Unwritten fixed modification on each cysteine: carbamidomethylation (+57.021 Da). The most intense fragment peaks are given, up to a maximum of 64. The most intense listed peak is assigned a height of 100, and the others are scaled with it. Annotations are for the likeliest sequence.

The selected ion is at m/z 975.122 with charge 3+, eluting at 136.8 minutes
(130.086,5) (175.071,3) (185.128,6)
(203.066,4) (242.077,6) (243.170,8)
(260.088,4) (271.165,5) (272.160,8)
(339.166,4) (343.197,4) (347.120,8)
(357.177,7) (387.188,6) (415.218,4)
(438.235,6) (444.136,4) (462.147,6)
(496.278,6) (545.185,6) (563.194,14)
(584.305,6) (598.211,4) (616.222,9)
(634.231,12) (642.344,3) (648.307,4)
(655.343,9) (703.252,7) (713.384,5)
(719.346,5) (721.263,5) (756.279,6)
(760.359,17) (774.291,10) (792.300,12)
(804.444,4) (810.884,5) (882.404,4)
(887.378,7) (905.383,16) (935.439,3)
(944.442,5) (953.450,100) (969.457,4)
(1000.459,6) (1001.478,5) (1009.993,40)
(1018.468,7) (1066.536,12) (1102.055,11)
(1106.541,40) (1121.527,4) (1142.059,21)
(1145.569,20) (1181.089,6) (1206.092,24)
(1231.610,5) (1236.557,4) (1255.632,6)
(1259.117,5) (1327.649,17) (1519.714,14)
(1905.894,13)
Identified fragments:
| m/z | ion |
|---|---|
| 804.444 | y7 |
| 1121.527 | y10 |
| 1236.557 | y11 |
| 1519.714 | y14 |
| 760.359 | y14++ |
| 810.884 | y15++ |
| 1905.894 | y18 |
| 953.450 | y18++ |
| 1009.993 | y19++ |
| 1066.536 | y20++ |
| 1102.055 | y21++ |
| 1145.569 | y22++ |
| 1181.089 | y23++ |
| 1231.610 | y24++ |
| 203.066 | b2 |
| 260.088 | b3 |
| 347.120 | b4 |
| 462.147 | b5 |
| 563.194 | b6 |
| 634.231 | b7 |
| 721.263 | b8 |
| 792.300 | b9 |
| 905.383 | b10 |
| 1018.468 | b11 |
| 130.086 | y1-NH3 |
| 944.442 | y18-H2O++ |
| 1001.478 | y19-NH3++ |
| 242.077 | b3-H2O |
| 444.136 | b5-H2O |
| 545.185 | b6-H2O |
| 616.222 | b7-H2O |
| 703.252 | b8-H2O |
| 774.291 | b9-H2O |
| 887.378 | b10-H2O |
| 1000.459 | b11-H2O |
| 175.071 | a2 |
| 185.128 | AI internal |
| 272.160 | SAI internal |
| 343.197 | VKD internal |
| 387.188 | PSTT internal |
| 415.218 | ESVV internal |
Suggested sequence: DSGSDTASAIIPSTTPSVDSDDESVVKDK
Reliability: 0.99
Molecular formula: C119H195N31O54
Calculated monoisotopic mass: 2922.3466 Da
Backbone bonds with an ion: 15 of 28
Source protein: Rab11 family-interacting protein 1 (RAB11FIP1, Q6WKZ4)
Protein positions: 183-211

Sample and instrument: This one is from Homo sapiens. Sample conditions: material: cells; strain: 143B.TK- and its rho0 derivative (mixed); method: SILAC labelling, Q Exactive; silac mix: rho0 cells versus parental 143B.TK- cells. Digestion enzyme: trypsin. Peptides were fragmented with HCD.